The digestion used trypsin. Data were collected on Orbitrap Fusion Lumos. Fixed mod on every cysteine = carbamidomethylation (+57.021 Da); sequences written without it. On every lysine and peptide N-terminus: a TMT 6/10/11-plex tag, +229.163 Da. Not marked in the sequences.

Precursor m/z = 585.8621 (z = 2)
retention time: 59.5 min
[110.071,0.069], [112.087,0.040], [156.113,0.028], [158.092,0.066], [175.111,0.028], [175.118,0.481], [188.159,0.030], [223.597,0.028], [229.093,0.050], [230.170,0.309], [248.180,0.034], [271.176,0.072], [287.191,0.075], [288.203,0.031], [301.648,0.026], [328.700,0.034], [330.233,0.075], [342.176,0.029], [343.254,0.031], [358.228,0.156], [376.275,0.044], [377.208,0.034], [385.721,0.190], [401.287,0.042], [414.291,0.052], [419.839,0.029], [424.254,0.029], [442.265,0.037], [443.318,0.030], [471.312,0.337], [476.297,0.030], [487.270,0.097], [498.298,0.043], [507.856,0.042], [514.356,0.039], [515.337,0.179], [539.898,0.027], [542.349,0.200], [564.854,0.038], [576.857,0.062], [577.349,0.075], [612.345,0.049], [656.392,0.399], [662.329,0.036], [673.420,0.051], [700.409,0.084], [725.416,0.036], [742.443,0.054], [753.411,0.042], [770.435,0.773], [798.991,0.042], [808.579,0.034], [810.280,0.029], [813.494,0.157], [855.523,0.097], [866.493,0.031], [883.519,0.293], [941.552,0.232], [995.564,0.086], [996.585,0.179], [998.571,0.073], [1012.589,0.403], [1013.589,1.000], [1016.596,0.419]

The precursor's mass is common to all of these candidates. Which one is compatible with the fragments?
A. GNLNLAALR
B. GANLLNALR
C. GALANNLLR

C - GALANNLLR. b and y ions with a match: 5 for A, 7 for B and 12 for C.

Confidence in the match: near certain
Ions assigned: 112.087 = imm. R-NH3, 158.092 = y1-NH3, 175.118 = y1, 229.093 = internal-NN, 230.170 = whole tag, 271.176 = y2-NH3, 287.191 = b1, 288.203 = y2, 330.233 = a2, 342.176 = internal-NNL, 358.228 = b2, 401.287 = y3, 443.318 = a3, 471.312 = b3, 498.298 = y4-NH3, 514.356 = a4, 542.349 = b4, 576.857 = prec-H2O 2+, 577.349 = prec-NH3 2+, 612.345 = y5-NH3, 656.392 = b5, 700.409 = y6, 742.443 = a6, 753.411 = b6-NH3, 770.435 = b6, 813.494 = y7, 855.523 = a7, 866.493 = b7-NH3, 883.519 = b7